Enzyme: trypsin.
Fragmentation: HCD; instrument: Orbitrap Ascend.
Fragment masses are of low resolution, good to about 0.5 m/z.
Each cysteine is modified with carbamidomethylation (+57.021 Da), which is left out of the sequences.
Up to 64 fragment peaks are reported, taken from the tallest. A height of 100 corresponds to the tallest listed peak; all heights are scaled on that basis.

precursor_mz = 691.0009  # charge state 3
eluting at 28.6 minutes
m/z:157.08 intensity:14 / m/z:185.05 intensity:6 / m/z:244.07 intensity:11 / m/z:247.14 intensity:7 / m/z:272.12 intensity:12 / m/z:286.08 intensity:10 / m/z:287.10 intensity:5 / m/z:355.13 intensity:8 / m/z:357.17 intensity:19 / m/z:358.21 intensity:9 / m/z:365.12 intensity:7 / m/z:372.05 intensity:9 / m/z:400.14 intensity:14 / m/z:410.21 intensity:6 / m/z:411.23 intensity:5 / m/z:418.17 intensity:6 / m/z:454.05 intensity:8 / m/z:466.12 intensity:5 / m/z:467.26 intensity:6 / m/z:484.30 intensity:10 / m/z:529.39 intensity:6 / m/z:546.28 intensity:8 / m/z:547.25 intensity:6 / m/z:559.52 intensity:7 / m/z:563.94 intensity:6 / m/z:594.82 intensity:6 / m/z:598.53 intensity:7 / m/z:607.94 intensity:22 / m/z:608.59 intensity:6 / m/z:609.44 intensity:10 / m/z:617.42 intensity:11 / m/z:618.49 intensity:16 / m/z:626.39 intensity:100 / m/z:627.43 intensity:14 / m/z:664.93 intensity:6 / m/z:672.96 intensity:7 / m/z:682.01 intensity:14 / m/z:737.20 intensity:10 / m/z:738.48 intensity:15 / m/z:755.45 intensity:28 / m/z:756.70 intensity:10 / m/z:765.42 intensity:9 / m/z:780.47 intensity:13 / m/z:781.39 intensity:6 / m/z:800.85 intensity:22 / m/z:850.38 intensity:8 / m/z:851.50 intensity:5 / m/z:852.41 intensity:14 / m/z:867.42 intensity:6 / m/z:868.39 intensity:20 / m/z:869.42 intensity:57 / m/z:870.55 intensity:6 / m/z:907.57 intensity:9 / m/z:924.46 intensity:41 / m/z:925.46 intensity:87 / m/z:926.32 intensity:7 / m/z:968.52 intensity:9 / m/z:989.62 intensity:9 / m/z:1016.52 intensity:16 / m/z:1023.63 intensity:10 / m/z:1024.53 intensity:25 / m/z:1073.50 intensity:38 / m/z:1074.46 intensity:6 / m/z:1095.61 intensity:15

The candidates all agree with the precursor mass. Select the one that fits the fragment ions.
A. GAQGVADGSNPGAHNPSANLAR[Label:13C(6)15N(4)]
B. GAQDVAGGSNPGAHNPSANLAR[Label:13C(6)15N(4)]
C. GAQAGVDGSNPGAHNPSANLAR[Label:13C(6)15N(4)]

B
The counts of b and y ions that match are 11 for A, 14 for B and 11 for C.

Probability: 0.99
Explained peaks:
355.13  b4-NH3
372.05  b4
559.52  y11^2
607.94  y12^2
664.93  y13^2
737.20  y15^2
738.48  y7
765.42  y16^2
800.85  y17^2
850.38  y18^2
852.41  y8
989.62  y9